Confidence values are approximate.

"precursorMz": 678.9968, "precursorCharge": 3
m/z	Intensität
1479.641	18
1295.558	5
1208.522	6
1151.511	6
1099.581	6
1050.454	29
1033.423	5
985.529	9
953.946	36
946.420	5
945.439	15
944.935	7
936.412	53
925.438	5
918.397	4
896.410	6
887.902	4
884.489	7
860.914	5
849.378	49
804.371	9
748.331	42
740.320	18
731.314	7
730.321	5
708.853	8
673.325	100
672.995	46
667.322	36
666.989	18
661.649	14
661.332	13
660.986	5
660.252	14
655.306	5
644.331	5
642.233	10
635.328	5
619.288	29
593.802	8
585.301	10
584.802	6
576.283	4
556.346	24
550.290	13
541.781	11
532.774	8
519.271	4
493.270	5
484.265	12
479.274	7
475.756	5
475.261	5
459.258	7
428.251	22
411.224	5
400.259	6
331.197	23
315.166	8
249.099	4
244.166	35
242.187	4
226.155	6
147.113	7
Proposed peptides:
#1 KGEIKPSSGTNSTEC[Carbamidomethyl]QSPK | 99%
Formula: C82H139N25O33S; Calculated monoisotopic mass: 2033.9688 Da; Precursor mass error: -0.1 ppm; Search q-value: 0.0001; Protein: 5'-3' exoribonuclease 1 (XRN1, P22147); Location: 1494-1512; Species: Saccharomyces cerevisiae; Residues whose order the peaks leave open: P6-S7
Peak annotations: 147.113: y1; 226.155: y2-H2O; 242.187: int IK; 244.166: y2; 315.166: b3; 331.197: y3; 400.259: a4; 411.224: b4-NH3; 428.251: b4; 459.258: y4; 484.265: b10-H2O^2+; 493.270: b10^2+; 541.781: b11-NH3^2+; 550.290: b11^2+; 556.346: b5; 584.802: b12-H2O^2+; 593.802: b12^2+; 619.288: y5; 635.328: b13-H2O^2+; 644.331: b13^2+; 672.995: precursor-H2O^3+; 673.325: precursor-NH3^3+; 708.853: b14^2+; 730.321: y6-H2O; 740.320: y14^2+; 748.331: y6; 804.371: y15^2+; 849.378: y7; 860.914: y16^2+; 884.489: b9; 887.902: b17-NH3^2+; 896.410: b17^2+; 918.397: y8-H2O; 925.438: y17^2+; 936.412: y8; 944.935: b18^2+; 945.439: y18-NH3^2+; 953.946: y18^2+; 985.529: b10; 1033.423: y9-NH3; 1050.454: y9; 1099.581: b11; 1151.511: y10; 1208.522: y11; 1295.558: y12; 1479.641: y14

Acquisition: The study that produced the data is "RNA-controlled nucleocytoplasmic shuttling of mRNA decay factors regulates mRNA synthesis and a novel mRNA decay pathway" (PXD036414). Source organism: Saccharomyces cerevisiae. Experimental condition: treatment: anti-FLAG pull-down (bait Xrn1-FLAG); extract: SDS-PAGE in-gel tryptic digest. Proteolysis: trypsin. Instrument = Q Exactive; fragmentation = HCD.